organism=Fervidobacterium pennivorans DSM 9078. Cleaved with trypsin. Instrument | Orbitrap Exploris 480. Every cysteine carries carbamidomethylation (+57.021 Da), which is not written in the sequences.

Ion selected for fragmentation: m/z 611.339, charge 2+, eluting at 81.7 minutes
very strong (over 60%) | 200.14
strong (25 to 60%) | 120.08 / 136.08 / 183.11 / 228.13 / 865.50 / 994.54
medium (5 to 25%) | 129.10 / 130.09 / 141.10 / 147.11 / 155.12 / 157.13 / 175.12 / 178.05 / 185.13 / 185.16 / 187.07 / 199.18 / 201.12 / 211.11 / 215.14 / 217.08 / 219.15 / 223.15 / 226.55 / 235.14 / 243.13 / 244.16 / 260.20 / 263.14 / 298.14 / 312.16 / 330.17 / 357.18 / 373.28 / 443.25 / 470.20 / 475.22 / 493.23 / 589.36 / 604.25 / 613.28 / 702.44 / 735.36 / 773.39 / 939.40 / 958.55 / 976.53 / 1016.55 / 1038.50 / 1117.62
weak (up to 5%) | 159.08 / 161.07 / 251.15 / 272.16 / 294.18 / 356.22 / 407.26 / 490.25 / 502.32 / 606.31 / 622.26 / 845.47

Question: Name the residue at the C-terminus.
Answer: Lysine, written K.

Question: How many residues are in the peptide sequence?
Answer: Its length is 10 residues.

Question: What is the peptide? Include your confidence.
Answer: NLEYLSEIIK
Conf.: 99%

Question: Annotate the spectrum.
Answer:
147.11 → y1
260.20 → y2
373.28 → y3
502.32 → y4
589.36 → y5
702.44 → y6
865.50 → y7
994.54 → y8
228.13 → b2
357.18 → b3
129.10 → y1-H2O
130.09 → y1-NH3
976.53 → y8-H2O
211.11 → b2-NH3
200.14 → a2
183.11 → internal LS-H2O
201.12 → internal LS
215.14 → internal LE-CO
217.08 → internal SE
243.13 → internal LE
312.16 → internal LSE-H2O
330.17 → internal LSE
356.22 → internal EII
493.23 → internal EYLS
136.08 → imm. Y

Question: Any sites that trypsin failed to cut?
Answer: The peptide contains none.